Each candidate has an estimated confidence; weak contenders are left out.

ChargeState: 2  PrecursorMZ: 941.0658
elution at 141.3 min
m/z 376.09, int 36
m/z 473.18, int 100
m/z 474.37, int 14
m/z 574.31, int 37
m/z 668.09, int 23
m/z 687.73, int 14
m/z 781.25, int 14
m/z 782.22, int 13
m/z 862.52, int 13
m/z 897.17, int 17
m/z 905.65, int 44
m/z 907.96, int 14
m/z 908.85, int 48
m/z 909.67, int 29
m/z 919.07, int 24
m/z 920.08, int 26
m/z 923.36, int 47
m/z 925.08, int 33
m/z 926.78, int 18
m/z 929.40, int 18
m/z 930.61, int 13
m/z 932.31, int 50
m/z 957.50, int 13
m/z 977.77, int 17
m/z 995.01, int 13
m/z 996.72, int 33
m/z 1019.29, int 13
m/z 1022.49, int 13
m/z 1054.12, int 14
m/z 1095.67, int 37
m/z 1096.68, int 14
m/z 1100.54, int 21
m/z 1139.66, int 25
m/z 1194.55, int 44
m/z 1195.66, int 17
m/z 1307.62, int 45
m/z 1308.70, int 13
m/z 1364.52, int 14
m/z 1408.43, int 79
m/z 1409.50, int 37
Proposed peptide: [TMT6plex]-GSFFISQVVLTPK[TMT6plex] (confidence 0.99)
Chemical formula: C84[13C]8H147N17[15N]2O22; Error: -0.4 ppm; Explained intensity: 53%; Residues the ladder does not order: G1-F4, S6-V8
Peak assignments: 376.09 = y1; 473.18 = y2; 574.31 = y3; 1100.54 = y8; 668.09 = b4; 781.25 = b5; 1095.67 = b8; 1194.55 = b9; 1307.62 = b10; 1408.43 = b11; 932.31 = precursor-18^2; 474.37 = y2 M+1; 1096.68 = b8 M+1; 1195.66 = b9 M+1; 1308.70 = b10 M+1; 1409.50 = b11 M+1

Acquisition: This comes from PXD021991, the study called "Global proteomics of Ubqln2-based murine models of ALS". The study's record names Homo sapiens and Mus musculus. Urea lysis, reduction/alkylation, methanol-chloroform precipitation, LysC/trypsin digestion, TMT10-plex labelling, basic-pH reversed-phase fractionation (12 fractions), nanoLC C18 with SPS-MS3 on an Orbitrap Fusion. Sample conditions: material: hippocampus; tmt channels: Ubqln2 knockout and wild type littermates mixed; method: TMT10-plex SPS-MS3, Orbitrap Fusion; fraction: 2. The protein sample was treated with trypsin for digestion. Dissociation method: CID. Fragments were measured at unit resolution, so match them within 0.5 m/z.